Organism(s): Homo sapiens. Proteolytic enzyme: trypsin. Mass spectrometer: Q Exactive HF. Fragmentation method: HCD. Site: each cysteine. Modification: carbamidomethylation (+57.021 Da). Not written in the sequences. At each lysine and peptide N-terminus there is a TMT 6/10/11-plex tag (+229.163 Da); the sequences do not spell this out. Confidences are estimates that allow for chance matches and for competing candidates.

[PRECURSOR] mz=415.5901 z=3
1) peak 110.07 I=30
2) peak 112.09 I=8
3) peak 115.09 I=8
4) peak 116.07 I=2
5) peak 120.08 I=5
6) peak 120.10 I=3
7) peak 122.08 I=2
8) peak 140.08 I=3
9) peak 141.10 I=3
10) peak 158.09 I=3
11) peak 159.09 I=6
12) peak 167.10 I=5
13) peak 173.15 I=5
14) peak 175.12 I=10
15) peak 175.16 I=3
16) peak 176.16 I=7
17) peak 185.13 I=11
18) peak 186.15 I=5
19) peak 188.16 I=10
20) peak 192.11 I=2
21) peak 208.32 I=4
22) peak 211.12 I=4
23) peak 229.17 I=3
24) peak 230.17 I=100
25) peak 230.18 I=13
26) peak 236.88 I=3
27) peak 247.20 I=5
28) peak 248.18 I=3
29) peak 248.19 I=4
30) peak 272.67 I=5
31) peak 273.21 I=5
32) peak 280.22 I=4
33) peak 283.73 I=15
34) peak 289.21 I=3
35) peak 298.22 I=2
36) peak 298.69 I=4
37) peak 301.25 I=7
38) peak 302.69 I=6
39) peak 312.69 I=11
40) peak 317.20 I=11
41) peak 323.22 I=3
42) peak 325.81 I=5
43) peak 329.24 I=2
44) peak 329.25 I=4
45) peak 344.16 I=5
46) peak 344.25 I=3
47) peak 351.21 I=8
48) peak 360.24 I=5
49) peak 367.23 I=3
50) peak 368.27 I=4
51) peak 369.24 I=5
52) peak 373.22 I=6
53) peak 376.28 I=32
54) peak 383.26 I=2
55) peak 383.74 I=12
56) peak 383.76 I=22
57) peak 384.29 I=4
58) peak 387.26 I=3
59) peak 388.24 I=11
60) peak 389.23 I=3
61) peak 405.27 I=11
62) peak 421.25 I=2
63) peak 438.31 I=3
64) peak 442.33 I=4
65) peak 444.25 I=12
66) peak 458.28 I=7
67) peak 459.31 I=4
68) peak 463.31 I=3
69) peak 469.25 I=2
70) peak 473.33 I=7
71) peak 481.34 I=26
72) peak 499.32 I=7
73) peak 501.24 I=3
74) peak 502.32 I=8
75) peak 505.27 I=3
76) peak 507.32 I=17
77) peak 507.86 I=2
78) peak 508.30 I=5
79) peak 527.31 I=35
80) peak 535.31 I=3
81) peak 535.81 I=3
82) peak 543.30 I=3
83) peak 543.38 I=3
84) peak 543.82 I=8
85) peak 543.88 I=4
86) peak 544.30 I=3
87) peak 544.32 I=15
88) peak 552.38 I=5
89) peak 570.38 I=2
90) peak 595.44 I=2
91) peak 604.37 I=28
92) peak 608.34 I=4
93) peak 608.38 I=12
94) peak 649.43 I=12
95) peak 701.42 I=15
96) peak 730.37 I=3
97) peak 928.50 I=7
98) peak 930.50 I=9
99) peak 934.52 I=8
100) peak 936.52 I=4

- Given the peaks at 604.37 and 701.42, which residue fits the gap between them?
  Gap: 97.05 | Match: proline (P) | Residue mass: 97.05

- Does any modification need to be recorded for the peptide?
  None to report.

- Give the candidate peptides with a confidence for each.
  SARPPMK (prob. 0.99)

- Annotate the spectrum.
  112.09 [R-NH3 immonium]; 230.17 [tag ion]; 272.67 [b3 2+]; 289.21 [a1]; 302.69 [y3 2+]; 312.69 [b4-NH3 2+]; 317.20 [b1]; 351.21 [y4 2+]; 360.24 [a2]; 376.28 [y1]; 388.24 [b2]; 507.32 [y2]; 527.31 [b3-NH3]; 604.37 [y3]; 701.42 [y4]

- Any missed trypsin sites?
  Count: 0.

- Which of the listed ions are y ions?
  y1, y2, y3 and y4.